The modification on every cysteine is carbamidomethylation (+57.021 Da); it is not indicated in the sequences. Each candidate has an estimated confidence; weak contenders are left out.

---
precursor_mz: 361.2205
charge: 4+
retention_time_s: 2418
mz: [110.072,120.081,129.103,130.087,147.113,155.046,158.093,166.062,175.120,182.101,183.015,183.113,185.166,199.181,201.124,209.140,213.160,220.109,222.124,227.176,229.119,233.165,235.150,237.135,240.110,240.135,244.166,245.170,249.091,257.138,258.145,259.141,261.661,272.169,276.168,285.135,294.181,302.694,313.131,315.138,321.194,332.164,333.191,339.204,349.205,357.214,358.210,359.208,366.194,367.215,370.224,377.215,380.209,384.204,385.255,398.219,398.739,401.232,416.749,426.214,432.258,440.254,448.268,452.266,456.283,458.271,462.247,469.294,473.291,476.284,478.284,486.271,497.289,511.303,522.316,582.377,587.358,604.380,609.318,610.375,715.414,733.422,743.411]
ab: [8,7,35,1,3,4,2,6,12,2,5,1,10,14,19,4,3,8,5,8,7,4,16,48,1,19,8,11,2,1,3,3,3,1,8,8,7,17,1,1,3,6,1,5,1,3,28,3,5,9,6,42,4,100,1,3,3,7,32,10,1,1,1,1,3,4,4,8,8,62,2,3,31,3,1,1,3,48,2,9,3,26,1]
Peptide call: VHFILVEKVTTR
Chance of being right: 0.99
Modified residues: none
Theoretical neutral mass: 1440.8453 Da
Error: +5.3 ppm
Explained intensity: 79%
Backbone bonds with an ion: 11 of 11
Precursor neutral mass: 1440.853 Da
Residues whose order the peaks leave open: none
Matched peaks: 110.072: H immonium | 120.081: F immonium | 158.093: y1-NH3 | 175.120: y1 | 183.113: internal-VT-H2O | 185.166: internal-LV-CO | 199.181: internal-IL-CO | 201.124: internal-VT | 209.140: a2 | 213.160: internal-LV | 227.176: internal-IL | 229.119: internal-VE | 237.135: b2 | 240.135: internal-EK-H2O | 257.138: internal-HF-CO | 258.145: internal-EK | 259.141: y2-NH3 | 276.168: y2 | 285.135: internal-HF | 294.181: y5-NH3²⁺ | 302.694: y5²⁺ | 339.204: internal-VEK-H2O | 357.214: internal-VEK | 358.210: y6-H2O²⁺ | 359.208: y3-H2O | 366.194: b3-H2O | 367.215: y6²⁺ | 377.215: y3 | 384.204: b3 | 398.219: internal-HFI | 416.749: y7²⁺ | 448.268: y11³⁺ | 456.283: internal-VEKV | 458.271: y4-H2O | 469.294: a4 | 473.291: y8²⁺ | 476.284: y4 | 497.289: b4 | 511.303: internal-HFIL | 582.377: a5 | 587.358: y5-NH3 | 604.380: y5 | 610.375: b5 | 715.414: y6-H2O | 733.422: y6

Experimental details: organism=Homo sapiens. The digesting enzyme was trypsin. How were the ions fragmented? By HCD.